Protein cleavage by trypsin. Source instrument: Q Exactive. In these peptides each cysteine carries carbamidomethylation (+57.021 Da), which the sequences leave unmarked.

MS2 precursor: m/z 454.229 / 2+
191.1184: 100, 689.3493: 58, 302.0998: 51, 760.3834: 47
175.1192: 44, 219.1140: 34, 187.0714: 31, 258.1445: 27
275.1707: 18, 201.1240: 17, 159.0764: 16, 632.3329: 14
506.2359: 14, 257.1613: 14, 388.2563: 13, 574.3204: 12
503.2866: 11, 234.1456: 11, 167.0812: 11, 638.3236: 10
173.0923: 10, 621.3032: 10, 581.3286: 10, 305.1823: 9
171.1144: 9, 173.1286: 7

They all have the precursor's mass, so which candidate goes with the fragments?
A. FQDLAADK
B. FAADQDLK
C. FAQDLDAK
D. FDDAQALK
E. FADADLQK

The answer is E. Matched b and y ions stand at 2 for A, 4 for B, 3 for C, 1 for D and 7 for E.

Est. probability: 99%
Peaks accounted for: 275.1707 [y2 +QK] | 388.2563 [y3 +L] | 503.2866 [y4 +D] | 574.3204 [y5 +A] | 689.3493 [y6 +D] | 760.3834 [y7 +A] | 219.1140 [b2 +FA] | 257.1613 [y2-H2O] | 258.1445 [y2-NH3] | 191.1184 [a2] | 159.0764 [internal-AD-CO] | 187.0714 [internal-AD] | 302.0998 [internal-DAD]